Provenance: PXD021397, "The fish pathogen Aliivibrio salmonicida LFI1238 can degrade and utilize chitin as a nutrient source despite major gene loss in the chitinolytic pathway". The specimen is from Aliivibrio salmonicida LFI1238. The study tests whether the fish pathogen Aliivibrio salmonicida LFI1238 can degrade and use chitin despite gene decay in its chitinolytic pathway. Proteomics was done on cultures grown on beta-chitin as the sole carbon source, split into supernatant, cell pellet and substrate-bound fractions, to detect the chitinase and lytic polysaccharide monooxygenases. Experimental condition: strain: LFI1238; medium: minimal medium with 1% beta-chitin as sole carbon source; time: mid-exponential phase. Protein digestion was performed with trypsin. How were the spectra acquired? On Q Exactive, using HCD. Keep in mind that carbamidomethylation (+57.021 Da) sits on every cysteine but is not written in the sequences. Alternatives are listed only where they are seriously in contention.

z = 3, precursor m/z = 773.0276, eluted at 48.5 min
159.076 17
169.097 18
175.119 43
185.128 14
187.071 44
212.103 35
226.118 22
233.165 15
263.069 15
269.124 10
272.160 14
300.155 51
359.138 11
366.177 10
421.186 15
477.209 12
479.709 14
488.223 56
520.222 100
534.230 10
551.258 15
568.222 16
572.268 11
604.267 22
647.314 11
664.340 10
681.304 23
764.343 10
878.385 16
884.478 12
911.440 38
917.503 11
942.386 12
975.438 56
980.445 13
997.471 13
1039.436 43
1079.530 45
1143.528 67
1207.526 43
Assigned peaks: a2 = 159.076, internal PA = 169.097, y1 = 175.119, b2 = 187.071, internal PN = 212.103, internal PQ = 226.118, internal GPN = 269.124, a3 = 272.160, b3 = 300.155, internal PNM[+15.9949] = 359.138, internal PNGP = 366.177, y3 = 421.186, y8-CH4SO^2 = 488.223, y8^2 = 520.222, y4 = 568.222, y10-CH4SO^2 = 572.268, y10^2 = 604.267, y5 = 681.304, y6-CH4SO = 764.343, y7-CH4SO = 878.385, y7 = 942.386, y8-CH4SO = 975.438, b10-NH3 = 980.445, b10 = 997.471, y8 = 1039.436, y10-CH4SO = 1143.528, y10 = 1207.526
ID: GELFGPNGPQLPAPNM[+15.9949]LM[+15.9949]MDR
Certainty: 95%
Modified residues: oxidation on M16 and oxidation on M18
Molecular formula: C99H157N27O31S3
Theoretical neutral mass: 2316.0701 Da
Mass error: -3.9 ppm
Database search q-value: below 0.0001
From protein: 3-hydroxydecanoyl-[acyl-carrier-protein] dehydratase (fabA, B6ELS3)
Species: Aliivibrio salmonicida
Neutral mass: 2316.061 Da